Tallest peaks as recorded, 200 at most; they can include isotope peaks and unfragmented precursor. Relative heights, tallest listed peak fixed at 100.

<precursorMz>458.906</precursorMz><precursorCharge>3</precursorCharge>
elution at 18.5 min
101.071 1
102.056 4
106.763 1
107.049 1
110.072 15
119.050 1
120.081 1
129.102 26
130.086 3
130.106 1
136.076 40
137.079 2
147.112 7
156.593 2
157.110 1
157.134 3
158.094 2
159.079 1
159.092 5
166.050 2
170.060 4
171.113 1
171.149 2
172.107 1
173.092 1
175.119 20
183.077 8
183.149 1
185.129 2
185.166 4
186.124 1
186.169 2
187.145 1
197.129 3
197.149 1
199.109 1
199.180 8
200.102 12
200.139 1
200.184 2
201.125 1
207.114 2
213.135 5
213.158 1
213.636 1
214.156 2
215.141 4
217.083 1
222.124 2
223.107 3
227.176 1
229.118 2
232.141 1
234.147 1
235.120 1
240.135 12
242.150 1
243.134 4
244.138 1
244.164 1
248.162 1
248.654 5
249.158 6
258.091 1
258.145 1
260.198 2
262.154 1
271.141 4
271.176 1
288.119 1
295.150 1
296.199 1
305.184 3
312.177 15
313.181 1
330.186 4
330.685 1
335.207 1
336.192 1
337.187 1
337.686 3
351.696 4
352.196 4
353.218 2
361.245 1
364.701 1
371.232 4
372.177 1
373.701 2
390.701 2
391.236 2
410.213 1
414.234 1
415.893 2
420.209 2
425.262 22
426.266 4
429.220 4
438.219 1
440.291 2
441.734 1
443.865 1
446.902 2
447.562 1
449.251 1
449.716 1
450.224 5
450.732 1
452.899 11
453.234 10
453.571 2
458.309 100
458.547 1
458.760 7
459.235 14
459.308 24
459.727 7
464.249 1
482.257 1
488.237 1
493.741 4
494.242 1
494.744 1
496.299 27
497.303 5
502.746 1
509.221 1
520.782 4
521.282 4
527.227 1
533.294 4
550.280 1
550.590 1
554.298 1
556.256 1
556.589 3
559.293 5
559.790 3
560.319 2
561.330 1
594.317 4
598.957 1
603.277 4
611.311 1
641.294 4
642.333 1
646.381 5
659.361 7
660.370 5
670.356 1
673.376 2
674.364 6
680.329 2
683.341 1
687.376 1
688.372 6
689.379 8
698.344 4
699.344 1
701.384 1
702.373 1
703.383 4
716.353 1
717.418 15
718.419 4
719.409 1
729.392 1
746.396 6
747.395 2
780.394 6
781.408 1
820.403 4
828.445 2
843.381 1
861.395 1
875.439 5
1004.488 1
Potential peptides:
* EKLEESYALHR [0.99]
Calculated mass: 1373.6939 Da; Explained intensity: 40%; Bond coverage: 10 of 10; Organism: Psylliodes chrysocephalus; Precursor neutral mass: 1373.696 Da; Stretches of unproven order: none
Fragment matches:
- a1, 102.056
- immonium H, 110.072
- immonium Y, 136.076
- immonium Y M+1, 137.079
- y2(2+), 156.593
- y1-H2O, 157.110
- internal AL-CO, 157.134
- y1-NH3, 158.094
- y1, 175.119
- internal AL, 185.129
- y3(2+), 213.135
- y3(2+) M+1, 213.636
- internal LE-CO, 215.141
- internal ES, 217.083
- b2-H2O, 240.135
- internal LE, 243.134
- internal LE M+1, 244.138
- y4(2+), 248.654
- b2, 258.145
- y2-NH3, 295.150
- y2, 312.177
- y2 M+1, 313.181
- y5(2+), 330.186
- y5(2+) M+1, 330.685
- b3-H2O, 353.218
- y6-H2O(2+), 364.701
- b3, 371.232
- internal LEE, 372.177
- y6(2+), 373.701
- y10(3+), 415.893
- y3, 425.262
- y3 M+1, 426.266
- y7-H2O(2+), 429.220
- y7(2+), 438.219
- precursor-H2O(3+), 452.899
- precursor-H2O(3+) M+1, 453.234
- precursor-H2O(3+) M+2, 453.571
- b4-H2O, 482.257
- y8-H2O(2+), 493.741
- y8-H2O(2+) M+1, 494.242
- y8-H2O(2+) M+2, 494.744
- y4, 496.299
- y4 M+1, 497.303
- y8(2+), 502.746
- y9-H2O(2+), 550.280
- y9(2+), 559.293
- y9(2+) M+1, 559.790
- b5-H2O, 611.311
- y5-NH3, 642.333
- y5, 659.361
- y5 M+1, 660.370
- b6-H2O, 698.344
- b6-H2O M+1, 699.344
- b6, 716.353
- y6, 746.396
- y6 M+1, 747.395
- b7-H2O, 861.395
- y7, 875.439
- y8, 1004.488

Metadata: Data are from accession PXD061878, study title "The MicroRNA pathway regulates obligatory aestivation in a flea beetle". The sample material stems from Psylliodes chrysocephalus. Experimental condition: material: whole body, adult females (pool of 4). enzyme=trypsin. Acquired on Q Exactive with HCD.